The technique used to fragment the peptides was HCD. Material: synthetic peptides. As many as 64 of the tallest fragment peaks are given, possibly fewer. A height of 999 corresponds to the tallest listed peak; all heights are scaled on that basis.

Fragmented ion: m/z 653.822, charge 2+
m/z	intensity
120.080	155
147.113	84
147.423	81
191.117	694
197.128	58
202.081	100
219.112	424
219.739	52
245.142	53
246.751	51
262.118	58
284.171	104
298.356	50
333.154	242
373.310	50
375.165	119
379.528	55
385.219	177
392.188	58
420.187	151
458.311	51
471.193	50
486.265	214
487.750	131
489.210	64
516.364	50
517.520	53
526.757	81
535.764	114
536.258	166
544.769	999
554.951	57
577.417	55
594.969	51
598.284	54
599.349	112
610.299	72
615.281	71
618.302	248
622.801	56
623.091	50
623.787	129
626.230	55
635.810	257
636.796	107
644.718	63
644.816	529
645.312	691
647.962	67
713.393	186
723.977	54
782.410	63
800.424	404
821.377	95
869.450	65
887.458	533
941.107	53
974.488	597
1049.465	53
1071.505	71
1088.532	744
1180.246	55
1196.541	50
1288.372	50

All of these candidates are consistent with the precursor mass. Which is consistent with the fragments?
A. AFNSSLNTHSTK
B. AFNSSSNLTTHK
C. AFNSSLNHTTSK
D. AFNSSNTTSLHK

The peptide is AFNSSSNLTTHK (B). Matched b and y ions stand at 11 for A, 17 for B, 11 for C and 12 for D.

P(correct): 99%
Marked peaks:
y10^2	544.769
y10	1088.532
a2	191.117
prec-NH3^2	645.312
y9	974.488
y8	887.458
prec-H2O^2	644.816
b2	219.112
y7	800.424
y11^2	618.302
b3	333.154
y4	486.265
y6	713.393
y3	385.219
y10-NH3^2	536.258
imm F	120.080
b4	420.187
y9^2	487.750
y10-H2O^2	535.764
y5	599.349
y2	284.171
internal NS	202.081
b8	821.377
y1	147.113
y10-NH3	1071.505
y8-H2O	869.450
b5-H2O	489.210
y7-H2O	782.410
internal FN	262.118